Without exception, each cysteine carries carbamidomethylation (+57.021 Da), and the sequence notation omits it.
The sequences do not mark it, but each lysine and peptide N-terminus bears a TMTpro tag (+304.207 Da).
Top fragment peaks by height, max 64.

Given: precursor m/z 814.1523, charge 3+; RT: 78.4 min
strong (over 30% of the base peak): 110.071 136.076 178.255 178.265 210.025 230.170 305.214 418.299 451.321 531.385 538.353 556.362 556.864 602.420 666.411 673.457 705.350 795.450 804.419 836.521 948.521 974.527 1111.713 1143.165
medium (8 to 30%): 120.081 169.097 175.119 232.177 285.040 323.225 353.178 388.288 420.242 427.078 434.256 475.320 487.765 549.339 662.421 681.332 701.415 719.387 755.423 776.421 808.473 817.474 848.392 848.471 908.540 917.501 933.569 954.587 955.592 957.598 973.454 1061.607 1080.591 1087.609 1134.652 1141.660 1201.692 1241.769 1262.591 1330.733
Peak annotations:
- y1+, 451.321
- y4+, 1111.713
- y4++, 556.362
- b1+, 420.242
- b4+, 705.350
- b5+, 804.419
- b6+, 917.501
- b7+, 974.527
- b8+, 1087.609
- a5+, 776.421
- precursor-NH3+++, 808.473
- tag ion, 305.214
- y4++ isotope, 556.864
Leading candidate: DNNGVIGLLEPMKK
How sure: near certain, 99%
Chemical formula: C90[13C]21H189N21[15N]6O30S
Matched intensity: 26%
Bonds covered: 8 of 13
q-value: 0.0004
Source protein: Regulator of chromosome condensation (Rcc1, Q8VE37)
Protein positions: 148-161
Species: Mus musculus
Precursor neutral mass: 2439.435 Da
Residues whose order the peaks leave open: N2-G4, L9-E10, P11-K13

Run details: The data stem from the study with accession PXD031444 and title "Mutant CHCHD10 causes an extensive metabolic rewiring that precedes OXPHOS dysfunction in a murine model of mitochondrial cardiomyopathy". The biological source of the sample is Mus musculus. Conditions of this sample: material: heart. Protein digestion was performed with trypsin. Spectra were acquired by HCD fragmentation; the instrument was Orbitrap Fusion Lumos.